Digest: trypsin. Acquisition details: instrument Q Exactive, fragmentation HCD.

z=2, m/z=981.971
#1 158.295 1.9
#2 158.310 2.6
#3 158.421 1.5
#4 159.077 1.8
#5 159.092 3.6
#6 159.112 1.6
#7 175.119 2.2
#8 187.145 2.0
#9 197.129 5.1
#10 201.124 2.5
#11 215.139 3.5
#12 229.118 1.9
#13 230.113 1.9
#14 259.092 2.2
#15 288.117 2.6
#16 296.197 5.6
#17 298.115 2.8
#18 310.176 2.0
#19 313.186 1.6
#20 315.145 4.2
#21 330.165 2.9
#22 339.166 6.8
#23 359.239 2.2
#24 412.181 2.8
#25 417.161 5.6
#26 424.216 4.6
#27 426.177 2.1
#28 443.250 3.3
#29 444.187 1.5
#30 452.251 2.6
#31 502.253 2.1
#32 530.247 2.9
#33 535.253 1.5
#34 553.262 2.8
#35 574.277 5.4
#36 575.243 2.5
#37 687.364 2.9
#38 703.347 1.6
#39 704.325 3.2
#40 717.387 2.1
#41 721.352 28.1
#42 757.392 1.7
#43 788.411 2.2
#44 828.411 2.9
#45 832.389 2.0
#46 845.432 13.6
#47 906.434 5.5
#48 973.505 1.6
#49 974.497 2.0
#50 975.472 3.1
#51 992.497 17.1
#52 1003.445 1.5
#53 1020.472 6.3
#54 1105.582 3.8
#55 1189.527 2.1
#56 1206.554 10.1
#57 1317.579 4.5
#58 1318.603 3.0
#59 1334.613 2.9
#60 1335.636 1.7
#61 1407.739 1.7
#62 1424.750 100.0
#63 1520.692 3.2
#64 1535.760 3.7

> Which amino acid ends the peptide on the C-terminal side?
K = lysine.

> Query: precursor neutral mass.
(m/z − 1.00728) × 2 = 1961.927 Da.

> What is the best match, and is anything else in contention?
* ITVEWQWNGQPAENYK (prob. 0.99)

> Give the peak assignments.
159.092 imm. W | 187.145 a2 | 197.129 b2-H2O | 215.139 b2 | 296.197 b3-H2O | 310.176 y2 | 330.165 int(TVE) | 412.181 int(PAEN) | 424.216 y3 | 426.177 int(EWQ-H2O) | 443.250 b4 | 444.187 int(EWQ) | 535.253 y4-H2O | 553.262 y4 | 575.243 int(PAENY) | 703.347 y6-H2O | 704.325 y6-NH3 | 721.352 y6 | 757.392 b6 | 832.389 y7-NH3 | 906.434 y8 | 1003.445 y9-NH3 | 1020.472 y9 | 1189.527 y10-NH3 | 1206.554 y10 | 1317.579 y11-NH3 | 1334.613 y11 | 1520.692 y12

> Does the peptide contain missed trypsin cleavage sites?
Zero missed sites.

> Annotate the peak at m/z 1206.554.
The signal at m/z 1206.554 is annotated y10: the last 10 residues (WNGQPAENYK), charge 1+.